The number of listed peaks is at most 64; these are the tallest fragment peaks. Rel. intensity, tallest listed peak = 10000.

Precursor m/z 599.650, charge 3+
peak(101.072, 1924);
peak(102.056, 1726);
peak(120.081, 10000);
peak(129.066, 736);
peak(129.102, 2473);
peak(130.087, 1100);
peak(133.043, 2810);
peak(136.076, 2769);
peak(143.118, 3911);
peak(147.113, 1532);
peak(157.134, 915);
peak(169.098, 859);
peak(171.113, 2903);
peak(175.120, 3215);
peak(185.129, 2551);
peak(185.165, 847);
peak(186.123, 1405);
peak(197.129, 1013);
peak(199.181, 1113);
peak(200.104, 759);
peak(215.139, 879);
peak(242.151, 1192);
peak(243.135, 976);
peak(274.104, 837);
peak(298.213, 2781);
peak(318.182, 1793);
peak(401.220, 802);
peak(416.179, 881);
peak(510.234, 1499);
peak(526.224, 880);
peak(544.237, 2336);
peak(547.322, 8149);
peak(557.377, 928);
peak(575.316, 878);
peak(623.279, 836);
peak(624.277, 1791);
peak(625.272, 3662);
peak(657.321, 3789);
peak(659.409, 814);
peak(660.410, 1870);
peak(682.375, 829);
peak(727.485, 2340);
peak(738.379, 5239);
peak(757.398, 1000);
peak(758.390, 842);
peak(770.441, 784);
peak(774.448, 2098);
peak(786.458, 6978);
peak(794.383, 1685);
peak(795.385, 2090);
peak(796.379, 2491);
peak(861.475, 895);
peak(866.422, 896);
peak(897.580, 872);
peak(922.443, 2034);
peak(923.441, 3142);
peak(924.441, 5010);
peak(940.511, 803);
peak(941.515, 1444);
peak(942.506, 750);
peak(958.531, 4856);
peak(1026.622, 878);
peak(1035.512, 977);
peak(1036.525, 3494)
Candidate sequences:
1) LGFLTFC[+57.0215]PSNLGTTIR, secure, 99%
Modifications: carbamidomethylation on C7
Elemental formula: C81H129N21O23S
Calculated monoisotopic mass: 1795.9291 Da
Backbone bonds with an ion: 8 of 15
Measured neutral mass: 1795.928 Da
Ions assigned: y1 = 175.120; y5 = 547.322; y6 = 660.410; y7 = 774.448; y8 = 861.475; y9 = 958.531; b2 = 171.113; b3 = 318.182; y3-H2O^2+ = 186.123; y9-NH3 = 941.515; a2 = 143.118; Imm-F = 120.081; Imm-C(cam) = 133.043

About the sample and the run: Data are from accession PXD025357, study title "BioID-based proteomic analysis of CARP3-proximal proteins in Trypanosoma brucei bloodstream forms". The sample was obtained from Trypanosoma brucei. Recorded for this sample: material: cells; time: bloodstream form. Enzymatic digestion was performed using trypsin. The measurements were made on Q Exactive. Fragment peaks have been charge-reduced to 1+ wherever their charge could be determined.